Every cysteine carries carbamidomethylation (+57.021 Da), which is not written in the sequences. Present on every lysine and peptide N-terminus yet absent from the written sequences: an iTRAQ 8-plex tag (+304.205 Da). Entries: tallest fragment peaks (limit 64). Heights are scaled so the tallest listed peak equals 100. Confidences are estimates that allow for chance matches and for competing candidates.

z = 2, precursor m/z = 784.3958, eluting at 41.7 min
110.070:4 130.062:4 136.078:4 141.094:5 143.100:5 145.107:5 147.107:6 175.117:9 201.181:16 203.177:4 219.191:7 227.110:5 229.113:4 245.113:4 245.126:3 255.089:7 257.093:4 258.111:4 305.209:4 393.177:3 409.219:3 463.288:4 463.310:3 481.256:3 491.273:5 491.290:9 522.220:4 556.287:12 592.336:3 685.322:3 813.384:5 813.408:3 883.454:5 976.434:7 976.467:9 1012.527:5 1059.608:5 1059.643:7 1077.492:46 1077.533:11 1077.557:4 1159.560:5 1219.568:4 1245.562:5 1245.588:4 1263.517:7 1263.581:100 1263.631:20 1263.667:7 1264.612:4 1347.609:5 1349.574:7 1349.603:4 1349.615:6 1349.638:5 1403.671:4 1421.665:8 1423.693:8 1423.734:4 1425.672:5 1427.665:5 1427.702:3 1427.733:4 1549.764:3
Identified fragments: y1 +R at 175.117 | y3 +FS at 409.219 | y4 +F at 556.287 | y5 +E at 685.322 | y6 +Q at 813.384 | y7 +Y at 976.467 | y8 +T at 1077.492 | b1 +W at 491.290 | b2 +T at 592.336 | b4 +YQ at 883.454 | b6 +EF at 1159.560 | y2-NH3 at 245.126 | a1 at 463.288 | int TYQ at 393.177 | int TYQE at 522.220 | immonium Y at 136.078 | cleaved tag at 305.209
What it could be:
  WTYQEFFSR | 99%
Modified residues: only the fixed ones; Explained intensity: 27%; Bond coverage: 7 of 8; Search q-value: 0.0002; Source protein: Myosin VA (MYO5A, A0ABI7XB89); Residues: 701-709; Protein's organism: Felis catus; Residues the ladder does not order: F7-S8

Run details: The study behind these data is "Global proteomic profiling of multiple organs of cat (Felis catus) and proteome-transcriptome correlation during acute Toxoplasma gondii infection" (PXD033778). Derived from Felis catus. Sample details: time: 7 days post-infection. The peptides come from proteins digested with trypsin. Instrument: TripleTOF 5600.